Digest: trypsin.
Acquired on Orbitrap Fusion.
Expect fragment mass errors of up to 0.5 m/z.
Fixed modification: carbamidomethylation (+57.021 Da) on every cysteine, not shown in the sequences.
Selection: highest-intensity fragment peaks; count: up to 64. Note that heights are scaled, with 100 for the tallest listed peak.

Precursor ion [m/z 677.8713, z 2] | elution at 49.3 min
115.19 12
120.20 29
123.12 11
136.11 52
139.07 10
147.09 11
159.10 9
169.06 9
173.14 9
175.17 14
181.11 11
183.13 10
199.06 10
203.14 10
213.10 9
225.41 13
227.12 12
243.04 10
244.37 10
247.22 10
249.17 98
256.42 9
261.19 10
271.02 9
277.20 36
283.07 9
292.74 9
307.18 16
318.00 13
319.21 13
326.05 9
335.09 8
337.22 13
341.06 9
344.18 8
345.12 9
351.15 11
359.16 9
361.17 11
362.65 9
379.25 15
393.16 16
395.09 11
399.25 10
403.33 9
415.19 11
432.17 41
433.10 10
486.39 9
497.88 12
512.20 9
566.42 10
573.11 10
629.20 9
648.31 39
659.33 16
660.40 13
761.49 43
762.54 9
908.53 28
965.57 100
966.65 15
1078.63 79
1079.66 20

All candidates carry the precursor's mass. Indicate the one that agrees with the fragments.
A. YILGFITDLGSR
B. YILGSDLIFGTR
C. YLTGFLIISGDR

A (YILGFITDLGSR).

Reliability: high, 99%
Peak labels:
- y1, 175.17
- y3, 319.21
- y4, 432.17
- y6, 648.31
- y7, 761.49
- y8, 908.53
- y9, 965.57
- y10, 1078.63
- b2, 277.20
- a2, 249.17
- a5, 566.42
- immonium F, 120.20
- y4 13C, 433.10
- y7 13C, 762.54
- y9 13C, 966.65
- y10 13C, 1079.66